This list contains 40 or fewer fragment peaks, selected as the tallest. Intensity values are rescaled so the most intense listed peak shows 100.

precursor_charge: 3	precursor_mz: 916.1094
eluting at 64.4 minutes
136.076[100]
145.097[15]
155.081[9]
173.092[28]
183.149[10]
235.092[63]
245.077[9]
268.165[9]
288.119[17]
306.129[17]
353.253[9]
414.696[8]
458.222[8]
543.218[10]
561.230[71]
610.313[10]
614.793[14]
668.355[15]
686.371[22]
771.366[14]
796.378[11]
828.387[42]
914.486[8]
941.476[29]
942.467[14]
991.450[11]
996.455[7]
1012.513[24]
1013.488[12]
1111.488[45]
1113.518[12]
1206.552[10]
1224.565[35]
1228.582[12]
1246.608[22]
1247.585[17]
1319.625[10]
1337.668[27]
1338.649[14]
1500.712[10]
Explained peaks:
| m/z | ion |
|---|---|
| 235.092 | y2 +TD |
| 306.129 | y3 +A |
| 686.371 | y7 |
| 1246.608 | y13 |
| 610.313 | b7 |
| 796.378 | b9 +GE |
| 996.455 | b11 +AE |
| 1111.488 | b12 +D |
| 1224.565 | b13 +L |
| 1337.668 | b14 +L |
| 1500.712 | b15 +Y |
| 288.119 | y3-H2O |
| 458.222 | y5-H2O |
| 668.355 | y7-H2O |
| 1228.582 | y13-H2O |
| 1206.552 | b13-H2O |
| 1319.625 | b14-H2O |
| 145.097 | int AT-CO |
| 155.081 | int GP |
| 173.092 | int AT |
| 245.077 | int ED |
| 268.165 | int GPL |
| 561.230 | int PGGSFD |
| 136.076 | Imm-Y |
Proposed peptides:
1. VAGDGPLGEAEDLLYPGGSFDPLGLATD (prob. 90%)
Modifications: none; Monoisotopic mass: 2745.3021 Da; Error: +1.5 ppm; Explained intensity: 70%; Neutral mass: 2745.306 Da; Order not fixed by the main ion series: V1-L7, G8-E9, A10-E11, P16-D21, P22-L25, T27-D28

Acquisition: The sample analysed here came from Arabidopsis thaliana. Peptides were generated by digestion with trypsin. Run on Q Exactive, fragmented with HCD.